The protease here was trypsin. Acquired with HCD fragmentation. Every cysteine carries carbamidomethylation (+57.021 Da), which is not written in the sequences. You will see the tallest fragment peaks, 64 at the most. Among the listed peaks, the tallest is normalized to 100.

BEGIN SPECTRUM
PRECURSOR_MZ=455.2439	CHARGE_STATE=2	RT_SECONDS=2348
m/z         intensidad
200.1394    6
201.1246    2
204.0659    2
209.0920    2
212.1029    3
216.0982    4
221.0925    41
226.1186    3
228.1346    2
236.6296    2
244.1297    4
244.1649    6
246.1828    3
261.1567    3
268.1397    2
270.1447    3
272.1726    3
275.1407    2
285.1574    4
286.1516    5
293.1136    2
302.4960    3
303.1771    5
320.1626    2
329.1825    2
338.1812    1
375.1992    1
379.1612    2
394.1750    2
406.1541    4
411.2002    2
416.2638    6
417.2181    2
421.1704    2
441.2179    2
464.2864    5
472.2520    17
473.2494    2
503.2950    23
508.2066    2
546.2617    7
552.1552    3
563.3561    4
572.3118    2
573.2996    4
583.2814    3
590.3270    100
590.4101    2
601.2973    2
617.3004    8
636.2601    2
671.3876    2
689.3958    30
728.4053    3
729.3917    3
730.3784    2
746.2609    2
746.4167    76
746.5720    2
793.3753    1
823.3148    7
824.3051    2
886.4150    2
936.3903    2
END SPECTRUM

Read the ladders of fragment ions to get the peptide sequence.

The 2+ precursor at m/z 455.2439 corresponds to a neutral mass of 908.473 Da.

Stepping through the y ions from the C-terminus, beginning from water plus a proton (19.018):
y2 303.1771: +284.1593 = tentatively Q + R, order unknown
y3 416.2638: +113.0867 = L/I
y4 503.2950: +87.0312 = S
y5 590.3270: +87.0320 = S
y6 689.3958: +99.0688 = V
y7 746.4167: +57.0209 = G
MH+ minus the last y ion: 163.06 = Y

b fragments, read from the N-terminus, starting with one proton (1.007):
b2 221.0925: +220.0852 = tentatively G + Y, order unknown
b3 320.1626: +99.0701 = V

Result: YGVSSL<284.1593>, incomplete where a mass is shown. L = Leu or Ile.

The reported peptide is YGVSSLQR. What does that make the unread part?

- QR: calculated 284.160, observed 284.1593
Calculated mass 908.472 Da; observed 908.473 Da.

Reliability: firm, 99%
Fragment assignments: 303.1771 is y(2), 416.2638 is y(3), 503.2950 is y(4), 590.3270 is y(5), 689.3958 is y(6), 746.4167 is y(7), 221.0925 is b(2), 320.1626 is b(3), 286.1516 is y(2)-NH3, 572.3118 is y(5)-H2O, 573.2996 is y(5)-NH3, 671.3876 is y(6)-H2O, 728.4053 is y(7)-H2O, 729.3917 is y(7)-NH3, 201.1246 is int SL, 226.1186 is int GVS-H2O, 244.1297 is int GVS, 329.1825 is int SLQ